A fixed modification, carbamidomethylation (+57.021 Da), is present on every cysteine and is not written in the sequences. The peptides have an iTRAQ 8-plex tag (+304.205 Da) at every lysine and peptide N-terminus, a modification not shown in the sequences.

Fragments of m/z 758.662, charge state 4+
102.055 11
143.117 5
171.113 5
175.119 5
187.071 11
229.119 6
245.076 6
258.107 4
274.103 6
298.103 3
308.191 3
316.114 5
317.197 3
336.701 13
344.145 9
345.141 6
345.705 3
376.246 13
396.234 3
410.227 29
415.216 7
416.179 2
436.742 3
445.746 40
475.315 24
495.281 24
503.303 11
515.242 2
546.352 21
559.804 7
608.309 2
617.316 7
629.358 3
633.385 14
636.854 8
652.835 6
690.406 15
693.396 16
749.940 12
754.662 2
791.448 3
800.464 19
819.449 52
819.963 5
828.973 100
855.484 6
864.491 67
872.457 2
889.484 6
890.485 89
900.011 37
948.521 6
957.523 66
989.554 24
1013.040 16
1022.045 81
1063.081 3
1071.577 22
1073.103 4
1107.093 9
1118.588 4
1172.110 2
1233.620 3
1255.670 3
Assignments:
y15++: 828.973
b7: 890.485
y19++: 1022.045
y16++: 864.491
y18++: 957.523
b6: 819.449
y17++: 900.011
b8: 989.554
b2: 475.315
y20++: 1071.577
b3: 546.352
y14++: 800.464
y12++: 693.396
y19-H2O++: 1013.040
b5: 690.406
b4: 633.385
b1: 376.246
y13++: 749.940
y4: 503.303
internal GE: 187.071
Imm-E: 102.055
internal VED: 344.145
y21++: 1107.093
y11++: 636.854
y18-H2O++: 948.521
internal VE: 229.119
internal ED: 245.076
internal ASGE: 345.141
y16-H2O++: 855.484
internal SGE: 274.103
y15-H2O++: 819.963
internal VA-CO: 143.117
internal VA: 171.113
y1: 175.119
internal EDA: 316.114
internal GEA: 258.107
b9: 1118.588
internal EDA-H2O: 298.103
b10: 1233.620
y14-H2O++: 791.448
y11-NH3: 1255.670
Potential peptides:
- AVASGEAVEDAAGTLLNILSNLDTARR (99%)
PTMs: only the fixed ones
Molecular formula: C121[13C]7H219N38[15N]O45
Theoretical neutral mass: 3030.6252 Da
Explained intensity: 82%
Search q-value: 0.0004
Species: Phaeodactylum tricornutum
Order not fixed by the main ion series: N17-D23, T24-R26

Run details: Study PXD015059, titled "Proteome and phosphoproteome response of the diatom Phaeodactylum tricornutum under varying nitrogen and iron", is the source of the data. The specimen is from Phaeodactylum tricornutum. Recorded for this sample: material: cells. Enzyme: trypsin. Mass spectrometer: LTQ Orbitrap Velos.